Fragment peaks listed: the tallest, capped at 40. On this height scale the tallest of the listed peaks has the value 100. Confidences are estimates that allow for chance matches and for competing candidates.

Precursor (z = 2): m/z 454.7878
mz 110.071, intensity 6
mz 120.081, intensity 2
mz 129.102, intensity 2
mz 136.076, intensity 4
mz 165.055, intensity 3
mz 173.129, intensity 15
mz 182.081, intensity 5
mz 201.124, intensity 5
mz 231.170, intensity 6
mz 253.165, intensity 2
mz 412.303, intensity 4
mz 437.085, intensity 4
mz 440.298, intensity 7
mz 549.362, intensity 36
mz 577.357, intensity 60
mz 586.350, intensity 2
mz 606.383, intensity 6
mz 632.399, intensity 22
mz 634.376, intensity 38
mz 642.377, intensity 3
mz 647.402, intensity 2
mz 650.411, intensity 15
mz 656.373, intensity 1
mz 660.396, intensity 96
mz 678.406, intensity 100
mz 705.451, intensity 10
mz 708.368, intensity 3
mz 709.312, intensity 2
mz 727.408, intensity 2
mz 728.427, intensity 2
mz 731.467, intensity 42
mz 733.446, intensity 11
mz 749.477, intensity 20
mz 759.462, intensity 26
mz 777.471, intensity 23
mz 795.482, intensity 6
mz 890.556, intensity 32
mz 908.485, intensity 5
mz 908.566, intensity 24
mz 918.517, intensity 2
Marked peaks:
* 231.170 = y2 +VL
* 795.482 = y7
* 440.298 = b4
* 577.357 = b5 +H
* 678.406 = b6 +T
* 777.471 = b7 +V
* 253.165 = b2-NH3
* 660.396 = b6-H2O
* 759.462 = b7-H2O
* 412.303 = a4
* 549.362 = a5
* 650.411 = a6
* 749.477 = a7
* 908.566 = precursor
* 173.129 = internal TV-CO
* 201.124 = internal TV
* 110.071 = H immonium
Candidate: LRGLHTVL (confidence 0.99)
PTMs: none
Chemical formula: C41H73N13O10
Monoisotopic mass: 907.5603 Da
Precursor error: +0.8 ppm
Matched intensity: 69%
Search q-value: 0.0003
Taxon: Homo sapiens
Measured neutral mass: 907.561 Da
Stretches of unproven order: R2-L4

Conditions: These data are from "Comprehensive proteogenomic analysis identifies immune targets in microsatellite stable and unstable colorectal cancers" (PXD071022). Sample: Homo sapiens. Sample details: material: primary tumor tissue (colon); clinical group: colorectal adenocarcinoma; extract: HLA class I peptides (W6/32 immunoprecipitation). Prep note: protease digestion skipped. Measured on Orbitrap Ascend.